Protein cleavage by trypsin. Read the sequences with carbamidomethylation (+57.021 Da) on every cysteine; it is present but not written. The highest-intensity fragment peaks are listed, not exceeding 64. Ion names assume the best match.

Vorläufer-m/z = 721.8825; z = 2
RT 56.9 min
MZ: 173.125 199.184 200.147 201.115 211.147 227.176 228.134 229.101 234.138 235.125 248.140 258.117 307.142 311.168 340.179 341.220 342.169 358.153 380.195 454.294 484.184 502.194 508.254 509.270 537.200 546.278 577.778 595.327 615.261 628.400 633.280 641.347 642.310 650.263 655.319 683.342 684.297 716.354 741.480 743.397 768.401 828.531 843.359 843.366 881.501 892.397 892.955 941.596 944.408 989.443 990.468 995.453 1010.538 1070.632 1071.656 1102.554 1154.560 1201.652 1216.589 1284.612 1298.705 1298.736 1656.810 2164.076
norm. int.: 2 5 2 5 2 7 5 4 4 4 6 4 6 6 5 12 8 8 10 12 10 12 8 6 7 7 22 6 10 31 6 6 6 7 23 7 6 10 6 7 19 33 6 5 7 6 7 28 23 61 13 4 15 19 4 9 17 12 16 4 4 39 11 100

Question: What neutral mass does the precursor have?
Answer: Subtract 1.00728 from the m/z and multiply the result by 2: 1441.750 Da.

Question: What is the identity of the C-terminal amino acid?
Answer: The residue is lysine (K).

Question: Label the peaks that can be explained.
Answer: {"307.142": "y2 +CK", "537.200": "y4 +DD", "650.263": "y5 +I", "892.397": "y7 +EL", "989.443": "y8 +P", "1102.554": "y9 +L", "1216.589": "y10 +N", "227.176": "b2 +IL", "341.220": "b3 +N", "454.294": "b4 +L", "199.184": "a2"}

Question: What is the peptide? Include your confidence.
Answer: ILNLPELIDDCK
Confidence: fairly high
Not ruled out: none found